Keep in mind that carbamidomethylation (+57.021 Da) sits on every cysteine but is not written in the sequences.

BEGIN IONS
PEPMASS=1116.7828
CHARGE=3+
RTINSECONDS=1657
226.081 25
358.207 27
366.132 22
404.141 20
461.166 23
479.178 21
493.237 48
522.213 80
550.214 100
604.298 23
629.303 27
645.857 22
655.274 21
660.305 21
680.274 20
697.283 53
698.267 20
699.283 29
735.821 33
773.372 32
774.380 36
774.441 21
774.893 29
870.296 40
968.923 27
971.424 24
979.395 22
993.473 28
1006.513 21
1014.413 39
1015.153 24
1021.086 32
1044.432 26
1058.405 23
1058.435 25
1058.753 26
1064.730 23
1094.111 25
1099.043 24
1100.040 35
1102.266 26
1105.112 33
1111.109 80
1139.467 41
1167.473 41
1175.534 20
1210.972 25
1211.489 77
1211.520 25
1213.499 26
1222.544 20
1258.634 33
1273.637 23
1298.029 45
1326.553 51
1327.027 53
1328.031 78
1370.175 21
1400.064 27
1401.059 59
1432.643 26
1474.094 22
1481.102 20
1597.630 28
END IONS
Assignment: ASEDFFGSSSGYSSEDDLAGYTDSDQHSSGSR (tentative, 60%)
Observed mass: 3347.327 Da
Assignments:
550.214: b5
1111.109: parent-NH3^3+
697.283: b6
493.237: y5
1298.029: y25^2+
1167.473: y22^2+
1400.064: y27^2+
1058.405: y10-NH3
479.178: int. SEDF

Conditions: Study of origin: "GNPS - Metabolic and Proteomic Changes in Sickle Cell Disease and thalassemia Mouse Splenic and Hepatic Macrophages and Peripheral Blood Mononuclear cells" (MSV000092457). organism=Mus musculus. Experimental condition: material: spleen macrophages; health: beta-thalassemia; genotype: Hbbth3/+ (heterozygous beta1/beta2 globin deletion). The protease used was trypsin. The data come from timsTOF Pro 2.